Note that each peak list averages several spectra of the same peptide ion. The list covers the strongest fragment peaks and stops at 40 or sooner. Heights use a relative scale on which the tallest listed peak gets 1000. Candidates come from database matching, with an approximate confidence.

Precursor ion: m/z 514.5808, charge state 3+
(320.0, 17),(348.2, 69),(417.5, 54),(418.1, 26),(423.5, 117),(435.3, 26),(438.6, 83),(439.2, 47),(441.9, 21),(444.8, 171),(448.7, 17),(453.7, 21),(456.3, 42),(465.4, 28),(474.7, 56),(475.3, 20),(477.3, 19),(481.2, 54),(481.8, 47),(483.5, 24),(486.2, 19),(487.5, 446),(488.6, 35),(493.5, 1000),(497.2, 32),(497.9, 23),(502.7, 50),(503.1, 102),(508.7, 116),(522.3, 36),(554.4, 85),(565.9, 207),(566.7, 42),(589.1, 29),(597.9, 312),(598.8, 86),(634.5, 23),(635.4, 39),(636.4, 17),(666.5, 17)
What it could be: {"Q(pyro)VHSNSFM(ox)RPSPR": "almost certain"}
Molecular formula: C65H100N22O20S; Calculated monoisotopic mass: 1540.7205 Da; Matched intensity: 23%; Cleavages seen: 4 of 12; Taxon: Escherichia coli; Residues whose order the peaks leave open: Q1-H3, N5-S6, F7-R9, P10-R13
Peak labels: 348.2 [b3]; 435.3 [b4]; 444.8 [y11+++ or y7-H2O++]; 453.7 [y7++]; 456.3 [y4]; 508.7 [parent-H2O+++]; 554.4 [y9++]; 597.9 [y10++]

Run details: The sample originates from Escherichia coli. MS/MS fragmentation: CID. Expect fragment mass errors of up to 0.5 m/z.